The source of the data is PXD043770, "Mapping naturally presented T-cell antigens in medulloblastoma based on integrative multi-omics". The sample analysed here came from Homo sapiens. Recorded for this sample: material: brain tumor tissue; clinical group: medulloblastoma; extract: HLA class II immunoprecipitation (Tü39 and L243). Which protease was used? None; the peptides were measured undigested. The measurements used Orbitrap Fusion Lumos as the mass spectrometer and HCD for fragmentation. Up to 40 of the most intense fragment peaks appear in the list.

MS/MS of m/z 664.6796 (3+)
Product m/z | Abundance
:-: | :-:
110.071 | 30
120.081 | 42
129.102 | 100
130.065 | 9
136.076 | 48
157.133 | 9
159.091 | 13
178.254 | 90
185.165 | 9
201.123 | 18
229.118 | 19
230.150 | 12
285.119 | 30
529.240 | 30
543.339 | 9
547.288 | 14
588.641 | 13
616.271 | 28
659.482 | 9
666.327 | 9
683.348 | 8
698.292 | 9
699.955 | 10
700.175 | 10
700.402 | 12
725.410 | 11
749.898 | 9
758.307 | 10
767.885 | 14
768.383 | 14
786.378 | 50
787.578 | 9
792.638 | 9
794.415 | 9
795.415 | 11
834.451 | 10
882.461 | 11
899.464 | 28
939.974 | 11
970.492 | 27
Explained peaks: 285.119 y2+ +HE, 529.240 y4+ +PF, 616.271 y5+ +S, 786.378 y7+ +GI, 899.464 y8+ +L, 970.492 y9+ +A, 767.885 y13++, 882.461 y15++ +TK, 588.641 y15+++, 939.974 y16++ +D, 229.118 b2+ +ID, 547.288 b9++, 201.123 a2+, 230.150 int(TK), 110.071 imm(H), 120.081 imm(F), 136.076 imm(Y), 159.091 imm(W), 768.383 y13++ M+1
Possible sequences:
1. IDTKSYWKALGISPFHE - 99%
Modifications: none | Elemental formula: C94H138N22O26 | Calculated monoisotopic mass: 1991.0153 Da | Share of listed intensity explained: 55% | Bonds covered: 9 of 16 | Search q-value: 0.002 | From protein: Transthyretin (TTR, P02766) | Protein positions: 93-109 | Organism: Homo sapiens | Measured neutral mass: 1991.017 Da